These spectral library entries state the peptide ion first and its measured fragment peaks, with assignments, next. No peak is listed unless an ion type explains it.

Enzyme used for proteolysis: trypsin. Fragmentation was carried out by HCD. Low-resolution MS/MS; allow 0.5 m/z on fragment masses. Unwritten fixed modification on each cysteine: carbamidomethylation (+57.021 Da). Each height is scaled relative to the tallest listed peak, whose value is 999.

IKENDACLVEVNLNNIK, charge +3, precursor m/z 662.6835
147.07 162 y1
371.16 151 b3
374.15 270 y3
485.19 182 b4
488.18 461 y4
600.28 280 b5
601.35 442 y5
671.22 167 b6
715.40 729 y6
716.28 179 y6 13C
814.39 594 y7
815.36 166 y7 13C
831.29 902 b7
832.35 317 b7 13C
925.49 186 y8-H2O
926.48 327 y8-NH3 or b8-H2O
943.52 999 y8
1042.54 220 y9
1043.44 286 b9
Probability: 0.99

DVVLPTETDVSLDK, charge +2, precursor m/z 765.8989
129.05 49 y1-H2O
147.05 59 y1
187.07 501 a2
215.03 999 b2
262.11 95 y2
314.10 567 b3
375.17 49 y3
462.17 195 y4
463.11 82 y4 13C
553.21 121 y10 2+
561.27 103 y5
625.17 36 b6
676.28 84 y6
777.28 104 y7
906.34 65 y8
1007.46 93 y9
1086.54 39 y10-H2O
1087.45 82 y10-NH3
1104.50 325 y10
1217.56 43 y11
Probability: 0.99

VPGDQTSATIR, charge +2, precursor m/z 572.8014
169.12 90 a2
175.13 292 y1
197.05 70 b2
270.07 212 y2-H2O
389.17 97 y3
523.36 815 y10 2+
547.25 327 y5
648.31 424 y6
649.23 68 y6 13C
759.34 121 y7-NH3
776.37 294 y7
777.30 93 y7 13C
891.44 333 y8
892.38 137 y8 13C
948.43 999 y9
1045.44 163 y10
Probability: 0.99